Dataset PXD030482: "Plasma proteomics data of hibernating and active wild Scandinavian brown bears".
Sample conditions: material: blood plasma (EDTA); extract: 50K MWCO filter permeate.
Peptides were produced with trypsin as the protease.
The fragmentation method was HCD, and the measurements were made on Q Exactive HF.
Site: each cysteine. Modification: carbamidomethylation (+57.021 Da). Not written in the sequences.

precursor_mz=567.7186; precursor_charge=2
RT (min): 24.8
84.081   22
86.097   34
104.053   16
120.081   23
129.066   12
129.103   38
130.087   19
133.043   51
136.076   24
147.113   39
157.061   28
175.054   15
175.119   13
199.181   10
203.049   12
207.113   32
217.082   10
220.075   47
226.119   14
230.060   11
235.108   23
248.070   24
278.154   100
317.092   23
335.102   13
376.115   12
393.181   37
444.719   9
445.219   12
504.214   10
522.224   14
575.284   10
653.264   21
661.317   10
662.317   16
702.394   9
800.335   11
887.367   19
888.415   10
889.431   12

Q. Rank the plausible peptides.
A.
#1 CSSFMEN[Deamidated]MK (secure, 99%)

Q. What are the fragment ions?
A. 278.154 (y2), 133.043 (a1), 220.075 (a2), 147.113 (y1), 129.103 (y1-H2O), 393.181 (y3), 207.113 (internal-SF-CO), 248.070 (b2), 235.108 (internal-SF), 317.092 (b3-H2O), 120.081 (imm. F), 84.081 (imm. K-NH3), 653.264 (y5), 887.367 (y7), 130.087 (y1-NH3), 104.053 (imm. M), 522.224 (y4), 335.102 (b3), 376.115 (internal-MEN[Deamidated]), 800.335 (y6), 230.060 (b2-H2O), 504.214 (y4-H2O)

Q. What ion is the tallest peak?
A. You are looking at y2 at m/z 278.154, which corresponds to the last 2 residues (MK), charge 1+.

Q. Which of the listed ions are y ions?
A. y1, y2, y3, y4, y5, y6 and y7.

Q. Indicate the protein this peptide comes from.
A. Serotransferrin (TF, A0A452RUE7, Ursus americanus), residues 39 to 47; number of other genes with the same peptide: 1.

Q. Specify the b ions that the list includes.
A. b2 and b3.